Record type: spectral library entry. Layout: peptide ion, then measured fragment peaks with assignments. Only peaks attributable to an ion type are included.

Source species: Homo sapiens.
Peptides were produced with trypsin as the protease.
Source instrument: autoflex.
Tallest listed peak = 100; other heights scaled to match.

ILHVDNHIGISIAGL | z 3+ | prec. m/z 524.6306
364.233 19 b3
415.215 9 b7++
500.271 36 b9++
556.810 35 b10++
578.328 8 b5
591.321 100 b11-H2O++
600.324 69 b11++
647.862 26 b12-H2O++
656.867 9 b12++
664.356 22 y13-H2O++
692.385 19 b6
720.899 9 b14++
829.431 15 b7
Match confidence: 99%